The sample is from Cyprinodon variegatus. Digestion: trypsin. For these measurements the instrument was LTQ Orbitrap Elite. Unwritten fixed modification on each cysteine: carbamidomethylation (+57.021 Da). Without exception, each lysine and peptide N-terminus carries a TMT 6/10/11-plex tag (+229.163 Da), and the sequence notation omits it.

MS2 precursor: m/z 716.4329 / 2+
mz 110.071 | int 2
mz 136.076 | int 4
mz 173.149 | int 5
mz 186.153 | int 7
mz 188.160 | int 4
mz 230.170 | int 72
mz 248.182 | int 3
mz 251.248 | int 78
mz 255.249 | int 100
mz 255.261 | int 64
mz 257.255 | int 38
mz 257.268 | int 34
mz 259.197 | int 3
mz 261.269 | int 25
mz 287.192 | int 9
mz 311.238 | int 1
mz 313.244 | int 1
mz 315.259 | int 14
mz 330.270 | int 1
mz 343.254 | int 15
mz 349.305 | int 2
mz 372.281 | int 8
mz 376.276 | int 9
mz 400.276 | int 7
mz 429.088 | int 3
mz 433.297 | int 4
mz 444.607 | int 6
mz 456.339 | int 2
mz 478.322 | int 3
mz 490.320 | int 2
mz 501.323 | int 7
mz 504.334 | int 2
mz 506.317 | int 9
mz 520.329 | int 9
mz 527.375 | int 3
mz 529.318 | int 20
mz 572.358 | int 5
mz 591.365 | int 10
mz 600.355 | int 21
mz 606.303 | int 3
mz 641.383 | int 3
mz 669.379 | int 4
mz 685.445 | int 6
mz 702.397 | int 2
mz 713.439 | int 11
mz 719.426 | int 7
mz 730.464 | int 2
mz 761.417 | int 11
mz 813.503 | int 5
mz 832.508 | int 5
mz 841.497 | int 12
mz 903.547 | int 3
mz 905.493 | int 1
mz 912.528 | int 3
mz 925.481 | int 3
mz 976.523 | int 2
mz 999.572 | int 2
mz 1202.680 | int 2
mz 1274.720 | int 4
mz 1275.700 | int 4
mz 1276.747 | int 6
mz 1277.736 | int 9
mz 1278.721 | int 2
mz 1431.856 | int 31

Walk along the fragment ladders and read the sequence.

The precursor sits at m/z 716.4329 with charge 2+, so the neutral mass is 1430.851 Da.

y series | from C-terminus | start H2O + H+ (19.018):
y1 376.276: +357.258 = K(+229.16)
y2 433.297: +57.021 = G
y3 520.329: +87.032 = S
y4 591.365: +71.036 = A
y5 719.426: +128.061 = Q
y6 832.508: +113.082 = L/I
y7 903.547: +71.039 = A
From the last y ion to the intact peptide (MH+): 528.31 = tentatively L/I + W, after taking off the terminal +229.16, order unknown

b ions in order from the N-terminus, measured from a proton (1.007):
b1 287.192: +286.185 = G with the terminal +229.16
b2 400.276: +113.084 = L/I
b3 529.318: +129.042 = E
b4 600.355: +71.037 = A
b5 713.439: +113.084 = L/I
b6 841.497: +128.058 = Q
b7 912.528: +71.031 = A
b8 999.572: +87.044 = S
Taking water and the last b ion from MH+ leaves 414.28 = tentatively G + K(+229.16), order unknown

Record: peptide GLEALQASGK, matched; mass 1430.850 Da, calculated. Telling L from I takes more than these masses.

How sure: secure
Ions assigned: 230.170 = tag ion | 259.197 = a1 | 287.192 = b1 | 372.281 = a2 | 376.276 = y1 | 400.276 = b2 | 433.297 = y2 | 501.323 = a3 | 520.329 = y3 | 529.318 = b3 | 572.358 = a4 | 591.365 = y4 | 600.355 = b4 | 685.445 = a5 | 702.397 = y5-NH3 | 713.439 = b5 | 719.426 = y5 | 813.503 = a6 | 832.508 = y6 | 841.497 = b6 | 903.547 = y7 | 912.528 = b7 | 999.572 = b8 | 1431.856 = p